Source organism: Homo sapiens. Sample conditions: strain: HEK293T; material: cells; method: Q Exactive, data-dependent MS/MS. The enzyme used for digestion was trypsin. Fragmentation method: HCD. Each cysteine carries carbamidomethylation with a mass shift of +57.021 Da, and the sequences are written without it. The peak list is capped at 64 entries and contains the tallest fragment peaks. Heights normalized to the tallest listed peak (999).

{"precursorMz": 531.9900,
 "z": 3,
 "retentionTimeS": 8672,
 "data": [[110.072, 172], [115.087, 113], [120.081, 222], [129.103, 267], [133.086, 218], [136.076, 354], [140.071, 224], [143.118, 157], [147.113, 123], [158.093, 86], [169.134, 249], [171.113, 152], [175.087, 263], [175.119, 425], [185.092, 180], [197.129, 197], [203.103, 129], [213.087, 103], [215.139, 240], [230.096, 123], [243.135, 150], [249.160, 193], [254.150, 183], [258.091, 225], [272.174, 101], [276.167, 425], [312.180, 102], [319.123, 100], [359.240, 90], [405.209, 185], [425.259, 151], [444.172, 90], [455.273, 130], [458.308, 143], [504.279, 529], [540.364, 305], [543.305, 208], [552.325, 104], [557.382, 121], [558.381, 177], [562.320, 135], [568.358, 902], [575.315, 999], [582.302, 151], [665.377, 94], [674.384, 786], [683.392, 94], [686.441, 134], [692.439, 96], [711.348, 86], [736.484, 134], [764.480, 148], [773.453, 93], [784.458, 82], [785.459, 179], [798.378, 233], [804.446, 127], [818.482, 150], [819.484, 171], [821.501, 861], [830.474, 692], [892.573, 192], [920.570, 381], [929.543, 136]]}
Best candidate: ARLGGIPVGVVAVETR
Match confidence: very likely
Calculated mass: 1592.9362 Da
Mass error: +7.5 ppm
Matched intensity: 57%
Source protein: Acetyl-CoA carboxylase 1 (ACACA, Q13085)
Position in protein: 1976-1991
Species: Homo sapiens
Marked peaks: y1 = 175.119, y2 = 276.167, y3 = 405.209, y4 = 504.279, y5 = 575.315, y6 = 674.384, y7 = 773.453, y8 = 830.474, y9 = 929.543, b5 = 455.273, b6 = 568.358, b8 = 764.480, b9 = 821.501, b10 = 920.570, y1-NH3 = 158.093, a6 = 540.364, a8 = 736.484, a10 = 892.573, LG-CO internal = 143.118, PV-CO internal = 169.134, LG internal = 171.113, PV internal = 197.129, PVG internal = 254.150